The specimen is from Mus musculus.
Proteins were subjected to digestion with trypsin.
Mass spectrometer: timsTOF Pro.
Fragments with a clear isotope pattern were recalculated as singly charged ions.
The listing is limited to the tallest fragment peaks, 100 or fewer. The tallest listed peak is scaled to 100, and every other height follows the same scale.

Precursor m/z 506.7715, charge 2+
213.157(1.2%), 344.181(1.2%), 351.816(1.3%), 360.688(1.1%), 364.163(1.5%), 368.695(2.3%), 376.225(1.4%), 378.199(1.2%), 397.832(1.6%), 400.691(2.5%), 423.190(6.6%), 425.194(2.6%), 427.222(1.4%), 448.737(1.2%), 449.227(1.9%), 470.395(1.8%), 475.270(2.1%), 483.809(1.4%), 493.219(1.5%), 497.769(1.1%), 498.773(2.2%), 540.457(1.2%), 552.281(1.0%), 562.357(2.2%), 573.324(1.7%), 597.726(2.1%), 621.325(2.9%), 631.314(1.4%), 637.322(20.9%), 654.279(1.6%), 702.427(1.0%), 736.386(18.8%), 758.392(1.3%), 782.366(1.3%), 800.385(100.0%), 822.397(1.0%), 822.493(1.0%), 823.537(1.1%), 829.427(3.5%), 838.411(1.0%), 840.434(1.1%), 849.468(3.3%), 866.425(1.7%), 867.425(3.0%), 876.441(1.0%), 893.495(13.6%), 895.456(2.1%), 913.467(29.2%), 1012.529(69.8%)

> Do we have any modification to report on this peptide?
Yes, report hydroxyisobutyrylation on K4 and oxidation on M6.

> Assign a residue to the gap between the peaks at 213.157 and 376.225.
Subtraction gives 163.068, which matches the residue mass of tyrosine (Y) (163.063).

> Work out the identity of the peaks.
800.385	y5
1012.529	parent
913.467	y6
637.322	y4
736.386	y5-CH4SO
423.190	y3
849.468	y6-CH4SO
400.691	y5²⁺
368.695	y5-CH4SO²⁺
895.456	y6-H2O
866.425	b6
573.324	b4-NH3
654.279	internal YK[hydroxyisobutyryl]EM[Oxidation]
376.225	b3
782.366	y5-H2O
378.199	internal YK[hydroxyisobutyryl]
344.181	internal K[hydroxyisobutyryl]E
213.157	b2
497.769	parent-H2O²⁺

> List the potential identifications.
VLYK[hydroxyisobutyryl]EM[Oxidation]K (confidence 90%)

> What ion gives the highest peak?
At m/z 800.385 the ion is y5, which denotes the last 5 residues (YKEMK), charge 1+.